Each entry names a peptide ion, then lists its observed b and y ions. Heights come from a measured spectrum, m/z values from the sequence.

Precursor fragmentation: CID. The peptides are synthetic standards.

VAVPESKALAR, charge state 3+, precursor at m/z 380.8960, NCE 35
871.4996 1 <y8>
782.4407 1 <b8>
774.4468 1 <y7>
711.4036 1 <b7>
645.4042 1 <y6>
583.3086 1 <b6>
558.3722 1 <y5>
521.3062 43 <y10^2+>
496.2766 3 <b5>
485.7876 100 <y9^2+>
448.2660 1 <b9^2+>
436.2534 64 <y8^2+>
430.2773 1 <y4>
391.7240 1 <b8^2+>
387.7271 1 <y7^2+>
367.2340 1 <b4>
359.2401 1 <y3>
356.2054 1 <b7^2+>
323.2057 14 <y6^2+>
279.6897 1 <y5^2+>
270.1812 6 <b3>
246.1561 1 <y2>
215.6423 1 <y4^2+>
180.1237 1 <y3^2+>
175.1190 1 <y1>
171.1128 13 <b2>

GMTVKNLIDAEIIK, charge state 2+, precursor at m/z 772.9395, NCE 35
1398.7661 13 <b13>
1356.8097 2 <y12>
1285.6820 17 <b12>
1255.7620 6 <y11>
1172.5980 28 <b11>
1156.6936 31 <y10>
1043.5554 5 <b10>
1028.5986 100 <y9>
972.5182 48 <b9>
914.5557 27 <y8>
857.4913 16 <b8>
801.4716 25 <y7>
744.4287 56 <y13^2+>
744.4073 56 <b7>
699.8867 14 <b13^2+>
688.3876 26 <y6>
678.9085 21 <y12^2+>
643.3447 10 <b12^2+>
631.3232 10 <b6>
628.3846 14 <y11^2+>
586.8026 14 <b11^2+>
578.8505 24 <y10^2+>
573.3607 52 <y5>
522.2813 3 <b10^2+>
517.2803 3 <b5>
502.3235 7 <y4>
486.7628 3 <b9^2+>
429.2493 3 <b8^2+>
401.2395 3 <y7^2+>
389.1853 7 <b4>
373.2809 12 <y3>
290.1169 7 <b3>
260.1969 7 <y2>

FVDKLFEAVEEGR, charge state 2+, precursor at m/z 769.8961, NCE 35
1391.7166 1 <y12>
1364.6732 1 <b12>
1307.6519 5 <b11>
1292.6481 11 <y11>
1178.6093 7 <b10>
1177.6212 3 <y10>
1049.5667 65 <b9>
1049.5262 65 <y9>
950.4982 6 <b8>
936.4421 100 <y8>
879.4611 14 <b7>
789.3737 29 <y7>
750.4185 15 <b6>
696.3619 5 <y12^2+>
660.3311 32 <y6>
646.8277 19 <y11^2+>
603.3501 32 <b5>
589.3142 31 <y10^2+>
589.2940 31 <y5>
525.2869 1 <b9^2+>
525.2667 1 <y9^2+>
490.2660 24 <b4>
490.2256 24 <y4>
440.2342 1 <b7^2+>
395.1905 1 <y7^2+>
362.1711 6 <b3>
361.1830 8 <y3>
247.1441 2 <b2>
232.1404 4 <y2>

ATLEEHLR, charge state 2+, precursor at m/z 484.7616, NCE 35
897.4789 1 <y7>
796.4312 38 <y6>
794.4043 9 <b7>
683.3471 58 <y5>
681.3203 8 <b6>
554.3045 43 <y4>
544.2613 2 <b5>
449.2431 39 <y7^2+>
425.2619 22 <y3>
415.2187 5 <b4>
398.7192 100 <y6^2+>
342.1772 3 <y5^2+>
341.1638 1 <b6^2+>
288.2030 12 <y2>
286.1761 1 <b3>
175.1190 7 <y1>
173.0921 4 <b2>

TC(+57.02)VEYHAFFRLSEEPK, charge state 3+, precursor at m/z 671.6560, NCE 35
1523.7642 1 <y12>
1511.7100 1 <b12>
1311.5939 1 <b10>
1223.6418 1 <y10>
1155.4928 1 <b9>
1152.6047 1 <y9>
1008.4244 1 <b8>
1005.5364 1 <y8>
956.4565 4 <y15^2+>
933.9276 1 <b15^2+>
885.4012 41 <b14^2+>
876.4412 100 <y14^2+>
861.3560 2 <b7>
826.9070 46 <y13^2+>
820.8799 6 <b13^2+>
790.3188 2 <b6>
762.3857 21 <y12^2+>
756.3586 2 <b12^2+>
712.8427 1 <b11^2+>
702.3668 2 <y6>
680.8541 5 <y11^2+>
656.3006 3 <b10^2+>
653.2599 15 <b5>
612.3246 5 <y10^2+>
589.2828 1 <y5>
578.2501 1 <b9^2+>
576.8060 3 <y9^2+>
504.7158 1 <b8^2+>
503.2718 1 <y8^2+>
502.2508 1 <y4>
490.1966 2 <b4>
431.1816 1 <b7^2+>
429.7376 1 <y7^2+>
373.2082 2 <y3>
361.1540 2 <b3>
351.6871 1 <y6^2+>
295.1450 1 <y5^2+>
262.0856 5 <b2>
244.1656 5 <y2>

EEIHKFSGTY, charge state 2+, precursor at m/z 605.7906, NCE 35
1081.5312 1 <y9>
1029.5000 7 <b9>
952.4887 18 <y8>
928.4523 6 <b8>
871.4308 8 <b7>
839.4046 72 <y7>
784.3988 8 <b6>
702.3457 81 <y6>
637.3304 9 <b5>
574.2507 31 <y5>
541.2693 12 <y9^2+>
515.2536 27 <b9^2+>
509.2354 22 <b4>
476.7480 100 <y8^2+>
436.2191 1 <b7^2+>
427.1823 6 <y4>
420.2060 52 <y7^2+>
372.1765 5 <b3>
340.1503 5 <y3>
319.1689 1 <b5^2+>
283.1288 11 <y2>
259.0925 19 <b2>
182.0812 7 <y1>

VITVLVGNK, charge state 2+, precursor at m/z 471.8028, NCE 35
843.5298 1 <y8>
796.4927 1 <b8>
730.4457 100 <y7>
682.4498 2 <b7>
629.3981 10 <y6>
625.4283 18 <b6>
530.3297 13 <y5>
526.3599 8 <b5>
422.2686 1 <y8^2+>
417.2456 12 <y4>
413.2758 5 <b4>
365.7265 4 <y7^2+>
318.1772 11 <y3>
315.2027 1 <y6^2+>
314.2074 5 <b3>
261.1557 2 <y2>
213.1598 24 <b2>
209.1264 1 <y4^2+>
147.1128 1 <y1>

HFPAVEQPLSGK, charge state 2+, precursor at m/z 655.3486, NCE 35
1172.6310 3 <y11>
1163.5844 1 <b11>
1106.5629 1 <b10>
1025.5626 100 <y10>
1019.5309 1 <b9>
928.5098 2 <y9>
906.4468 1 <b8>
857.4727 2 <y8>
809.3940 3 <b7>
758.4043 3 <y7>
681.3355 1 <b6>
629.3617 2 <y6>
586.8192 13 <y11^2+>
582.2958 1 <b11^2+>
553.7851 1 <b10^2+>
552.2929 1 <b5>
513.2849 3 <y10^2+>
510.2691 1 <b9^2+>
501.3031 3 <y5>
464.7585 1 <y9^2+>
453.2245 1 <b4>
429.2400 1 <y8^2+>
405.2007 1 <b7^2+>
404.2504 1 <y4>
382.1874 1 <b3>
315.1845 1 <y6^2+>
291.1663 1 <y3>
285.1346 37 <b2>
204.1343 1 <y2>

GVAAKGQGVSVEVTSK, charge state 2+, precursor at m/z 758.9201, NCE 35
1370.7274 3 <b15>
1360.7430 1 <y14>
1289.7059 3 <y13>
1283.6954 6 <b14>
1218.6688 15 <y12>
1182.6477 13 <b13>
1090.5739 100 <y11>
1083.5793 12 <b12>
1033.5524 10 <y10>
954.5367 8 <b11>
905.4938 34 <y9>
855.4683 3 <b10>
848.4724 6 <y8>
768.4363 6 <b9>
749.4039 42 <y7>
730.4094 3 <y15^2+>
685.8674 1 <b15^2+>
680.8752 29 <y14^2+>
669.3679 4 <b8>
662.3719 5 <y6>
645.3566 23 <y13^2+>
642.3513 1 <b14^2+>
612.3464 14 <b7>
609.8381 23 <y12^2+>
591.8275 1 <b13^2+>
563.3035 12 <y5>
542.2933 2 <b12^2+>
517.2798 1 <y10^2+>
484.2878 6 <b6>
453.2505 1 <y9^2+>
434.2609 9 <y4>
428.2378 1 <b10^2+>
427.2664 4 <b5>
335.1925 9 <y3>
335.1876 9 <b8^2+>
299.1714 8 <b4>
234.1448 2 <y2>
228.1343 4 <b3>

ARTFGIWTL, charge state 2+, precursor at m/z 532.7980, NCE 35
933.4941 17 <b8>
837.4505 5 <y7>
832.4464 43 <b7>
736.4028 4 <y6>
646.3671 80 <b6>
589.3344 2 <y5>
533.2831 1 <b5>
532.3130 1 <y4>
497.2794 3 <y8^2+>
476.2616 13 <b4>
467.2507 100 <b8^2+>
419.2289 67 <y3>
416.7269 7 <b7^2+>
329.1932 2 <b3>
267.1452 1 <b5^2+>
238.6344 1 <b4^2+>
233.1496 26 <y2>
228.1455 3 <b2>

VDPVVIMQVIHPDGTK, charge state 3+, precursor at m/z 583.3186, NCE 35
1094.6278 1 <b10>
994.5316 1 <y9>
981.5438 1 <b9>
882.4753 1 <b8>
824.9400 5 <y15^2+>
801.4214 1 <b15^2+>
767.4265 100 <y14^2+>
767.4046 100 <y7>
754.4167 9 <b7>
750.8976 1 <b14^2+>
722.3868 1 <b13^2+>
718.9001 4 <y13^2+>
669.3659 16 <y12^2+>
654.3206 1 <y6>
623.3763 2 <b6>
619.8317 12 <y11^2+>
616.3470 1 <b11^2+>
563.2897 7 <y10^2+>
517.2617 1 <y5>
510.2922 5 <b5>
497.7694 4 <y9^2+>
433.7402 1 <y8^2+>
420.2089 1 <y4>
411.2238 3 <b4>
384.2060 1 <y7^2+>
327.6639 1 <y6^2+>
312.1554 1 <b3>
305.1819 1 <y3>
259.1345 1 <y5^2+>
248.1605 1 <y2>
215.1026 8 <b2>